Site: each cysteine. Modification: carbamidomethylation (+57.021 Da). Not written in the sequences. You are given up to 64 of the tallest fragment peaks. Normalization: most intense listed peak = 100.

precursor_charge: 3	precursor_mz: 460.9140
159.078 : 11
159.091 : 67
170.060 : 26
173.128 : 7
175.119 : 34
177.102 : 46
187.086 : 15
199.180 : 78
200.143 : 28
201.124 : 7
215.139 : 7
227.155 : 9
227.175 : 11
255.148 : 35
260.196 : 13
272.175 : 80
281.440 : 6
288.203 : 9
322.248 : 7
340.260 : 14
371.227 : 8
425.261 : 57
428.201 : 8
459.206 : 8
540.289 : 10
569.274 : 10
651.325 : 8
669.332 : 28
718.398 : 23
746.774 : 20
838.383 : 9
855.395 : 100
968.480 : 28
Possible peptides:
  IIWIGEEDHLR (prob. 0.99)
Modified residues: none | Share of listed intensity explained: 54% | Bond coverage: 8 of 10 | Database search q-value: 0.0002
Interpreted peaks: 175.119: y1 | 288.203: y2 | 425.261: y3 | 540.289: y4 | 669.332: y5 | 855.395: y7 | 428.201: y7++ | 968.480: y8 | 227.175: b2 | 651.325: y5-H2O | 569.274: y9-NH3++ | 199.180: a2 | 159.091: immonium W

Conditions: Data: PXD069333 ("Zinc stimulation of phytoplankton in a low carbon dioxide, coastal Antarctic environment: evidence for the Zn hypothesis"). Shipboard incubation experiments with natural coastal Antarctic phytoplankton communities tested whether zinc, iron and vitamin B12 limit growth. Seawater was amended with iron, zinc, B12, combinations, or the iron chelator desferrioxamine B, and the biomass was analysed by metaproteomics to detect zinc and iron stress proteins. Protease: trypsin. These spectra were measured on Orbitrap Fusion.